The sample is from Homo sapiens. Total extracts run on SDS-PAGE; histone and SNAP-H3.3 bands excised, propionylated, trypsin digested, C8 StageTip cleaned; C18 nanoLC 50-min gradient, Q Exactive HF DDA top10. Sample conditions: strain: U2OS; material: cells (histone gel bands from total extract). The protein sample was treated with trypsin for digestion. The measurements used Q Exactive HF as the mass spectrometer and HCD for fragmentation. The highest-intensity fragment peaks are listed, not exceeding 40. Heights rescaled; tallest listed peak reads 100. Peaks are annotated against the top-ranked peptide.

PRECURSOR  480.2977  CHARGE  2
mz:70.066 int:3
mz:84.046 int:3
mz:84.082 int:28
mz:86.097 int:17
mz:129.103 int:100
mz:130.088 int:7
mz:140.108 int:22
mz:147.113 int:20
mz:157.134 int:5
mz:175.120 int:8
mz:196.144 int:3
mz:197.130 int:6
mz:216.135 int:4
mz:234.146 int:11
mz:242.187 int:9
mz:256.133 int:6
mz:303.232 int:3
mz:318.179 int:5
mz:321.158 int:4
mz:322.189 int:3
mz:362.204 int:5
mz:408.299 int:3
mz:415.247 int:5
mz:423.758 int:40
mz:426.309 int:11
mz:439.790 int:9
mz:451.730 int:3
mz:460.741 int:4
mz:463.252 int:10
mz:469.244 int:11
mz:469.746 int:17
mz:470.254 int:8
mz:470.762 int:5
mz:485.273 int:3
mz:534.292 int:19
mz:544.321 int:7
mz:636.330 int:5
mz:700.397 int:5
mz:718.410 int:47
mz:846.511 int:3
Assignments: K-NH3 immonium 84.08 | L/I immonium 86.10 | y1-H2O+ 129.10 | y1-NH3+ 130.09 | y1+ 147.11 | y2-H2O+ 216.14 | y2+ 234.15 | b2+ 242.19 | y4+ 362.20 | b3-H2O+ 408.30 | y8-NH3++ 415.25 | y8++ 423.76 | b3+ 426.31 | y5+ 463.25 | y6+ 534.29 | y7-H2O+ 700.40 | y7+ 718.41 | y8+ 846.51
Proposed peptide: LKK(+56.03)ATGASK
How sure: 90%
Could also be: none
PTMs: propionylation on K3
Calculated monoisotopic mass: 958.5811 Da
Mass error: -0.3 ppm
Matched intensity: 71%
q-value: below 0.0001
Source protein: Histone H1.1 (H1-1, Q02539)
Observed mass: 958.581 Da
Residues the ladder does not order: G6-A7